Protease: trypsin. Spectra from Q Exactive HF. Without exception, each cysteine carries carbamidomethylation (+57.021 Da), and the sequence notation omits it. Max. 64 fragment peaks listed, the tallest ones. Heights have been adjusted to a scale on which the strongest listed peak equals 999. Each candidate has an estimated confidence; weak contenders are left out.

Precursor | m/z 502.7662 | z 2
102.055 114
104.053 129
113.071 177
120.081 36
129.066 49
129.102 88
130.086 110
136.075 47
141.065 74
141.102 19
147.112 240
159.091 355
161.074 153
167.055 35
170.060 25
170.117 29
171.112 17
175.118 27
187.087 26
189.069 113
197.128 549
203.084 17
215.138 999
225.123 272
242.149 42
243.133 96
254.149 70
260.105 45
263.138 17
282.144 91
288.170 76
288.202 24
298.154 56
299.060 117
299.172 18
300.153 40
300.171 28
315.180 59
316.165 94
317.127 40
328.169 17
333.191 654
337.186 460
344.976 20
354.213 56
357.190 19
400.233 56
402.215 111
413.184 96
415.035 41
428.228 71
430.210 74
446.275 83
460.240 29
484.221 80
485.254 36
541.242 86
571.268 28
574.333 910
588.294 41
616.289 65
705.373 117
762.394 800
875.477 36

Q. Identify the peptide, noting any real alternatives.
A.
- ELGMAGLWK | high

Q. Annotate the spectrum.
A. a1 (102.055), M immonium (104.053), int(AG) (129.066), y1-H2O (129.102), y1-NH3 (130.086), y1 (147.112), W immonium (159.091), int(GM-CO) (161.074), int(LG) (171.112), int(GM) (189.069), int(MA) (203.084), a2 (215.138), b2-H2O (225.123), int(AGL) (242.149), b2 (243.133), int(GMA) (260.105), b3-H2O (282.144), b3 (300.153), int(LW) (300.171), y2-H2O (315.180), y2-NH3 (316.165), int(GMAG) (317.127), y2 (333.191), int(GLW) (357.190), b4-H2O (413.184), int(AGLW) (428.228), y3 (446.275), b5-H2O (484.221), b6-H2O (541.242), y5 (574.333), y6 (705.373), y7 (762.394), y8 (875.477)

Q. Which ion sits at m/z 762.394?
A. Ion: y7. m/z: 762.394. Corresponds to the last 7 residues (GMAGLWK), charge 1+.